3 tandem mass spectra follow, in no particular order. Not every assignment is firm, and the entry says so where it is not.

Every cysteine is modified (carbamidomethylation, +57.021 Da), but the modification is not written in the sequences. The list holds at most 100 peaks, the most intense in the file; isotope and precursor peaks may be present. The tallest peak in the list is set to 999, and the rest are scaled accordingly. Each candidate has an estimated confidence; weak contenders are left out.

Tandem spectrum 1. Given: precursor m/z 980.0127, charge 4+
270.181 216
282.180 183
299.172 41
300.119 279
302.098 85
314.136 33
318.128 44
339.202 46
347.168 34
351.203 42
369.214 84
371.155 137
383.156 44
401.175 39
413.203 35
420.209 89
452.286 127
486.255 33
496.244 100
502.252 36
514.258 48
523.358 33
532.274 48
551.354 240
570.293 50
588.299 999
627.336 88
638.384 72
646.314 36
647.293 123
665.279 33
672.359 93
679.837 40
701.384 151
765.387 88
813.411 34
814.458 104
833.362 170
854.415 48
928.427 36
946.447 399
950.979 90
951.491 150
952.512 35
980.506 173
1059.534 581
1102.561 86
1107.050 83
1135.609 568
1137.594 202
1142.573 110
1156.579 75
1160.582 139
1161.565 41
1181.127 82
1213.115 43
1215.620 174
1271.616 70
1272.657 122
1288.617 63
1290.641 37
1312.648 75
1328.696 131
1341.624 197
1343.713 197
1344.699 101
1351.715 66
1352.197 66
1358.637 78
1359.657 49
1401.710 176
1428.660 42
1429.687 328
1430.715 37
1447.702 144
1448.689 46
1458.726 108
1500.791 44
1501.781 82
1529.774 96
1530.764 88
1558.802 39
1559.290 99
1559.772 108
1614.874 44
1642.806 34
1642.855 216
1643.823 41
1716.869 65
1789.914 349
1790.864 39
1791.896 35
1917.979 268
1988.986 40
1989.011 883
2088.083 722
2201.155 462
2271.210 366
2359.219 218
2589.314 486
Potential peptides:
* GLVPALSYN(+0.98)GEIITESAIVAQFLADAHPSHLLPASDAK	favoured
Identified fragments: {"270.181": "b3", "282.180": "internal-PAL", "299.172": "internal-VAQ", "300.119": "internal-TES-H2O", "302.098": "internal-N(+0.98)GE", "318.128": "internal-TES", "347.168": "internal-AQF", "369.214": "internal-PALS", "371.155": "internal-PASD", "420.209": "y4", "523.358": "a6", "532.274": "internal-PALSY", "551.354": "b6", "570.293": "y6-H2O", "588.299": "y6", "638.384": "b7", "672.359": "y13^2", "701.384": "y7", "765.387": "y15^2", "813.411": "y16-NH3^2", "814.458": "y8", "950.979": "y18-NH3^2", "1135.609": "y11", "1160.582": "y33^3", "1215.620": "b12", "1272.657": "y12", "1328.696": "b13", "1343.713": "y13", "1351.715": "y26^2", "1458.726": "y14", "1529.774": "y15", "1530.764": "y15 13C", "1558.802": "b15", "1642.855": "y16", "1716.869": "b17", "1789.914": "y17", "1917.979": "y18", "1989.011": "y19", "2088.083": "y20", "2201.155": "y21", "2359.219": "y23", "2589.314": "y25"}

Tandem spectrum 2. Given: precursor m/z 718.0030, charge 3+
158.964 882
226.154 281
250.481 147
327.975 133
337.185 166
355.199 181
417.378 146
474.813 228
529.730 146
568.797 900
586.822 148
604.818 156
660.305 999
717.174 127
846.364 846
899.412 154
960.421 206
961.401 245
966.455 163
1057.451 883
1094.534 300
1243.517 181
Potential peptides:
* KPEPAGEKADAPN(+0.98)GEGAGEGNR	probable
Calculated mass: 2150.9829 Da; Taxon: Verticillium dahliae
Identified fragments: {"226.154": "b2", "337.185": "b3-H2O", "355.199": "b3", "529.730": "y11^2", "660.305": "y7", "846.364": "y9", "899.412": "y19^2", "961.401": "y10", "1094.534": "b11"}

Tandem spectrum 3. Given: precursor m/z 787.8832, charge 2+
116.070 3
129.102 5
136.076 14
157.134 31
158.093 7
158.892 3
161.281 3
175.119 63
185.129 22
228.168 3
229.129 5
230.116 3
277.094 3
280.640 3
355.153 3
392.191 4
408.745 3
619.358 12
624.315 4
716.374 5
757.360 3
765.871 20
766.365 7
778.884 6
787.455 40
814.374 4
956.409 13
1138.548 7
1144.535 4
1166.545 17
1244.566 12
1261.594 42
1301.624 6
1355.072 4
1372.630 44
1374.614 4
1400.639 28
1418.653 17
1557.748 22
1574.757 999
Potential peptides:
* ALETYNQNPLYAR and a sodium ion in place of a proton (+21.982 Da), position not fixed by the fragments	uncertain
Identified fragments: {"136.076": "Imm-Y", "157.134": "a2", "158.093": "y1-NH3", "175.119": "y1", "185.129": "b2", "229.129": "y2-NH3", "392.191": "y3-NH3", "619.358": "y5", "716.374": "y6-NH3", "778.884": "p-H2O^2", "956.409": "b8", "1138.548": "a10", "1166.545": "b10", "1372.630": "y11-H2O", "1400.639": "b12", "1574.757": "p"}

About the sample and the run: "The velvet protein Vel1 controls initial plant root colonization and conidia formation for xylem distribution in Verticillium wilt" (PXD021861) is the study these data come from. The sample was obtained from Verticillium dahliae JR2. Proteins were proteolysed with trypsin. Instrument: Q Exactive HF. Charge deconvolution was applied to those fragments whose charge was readable.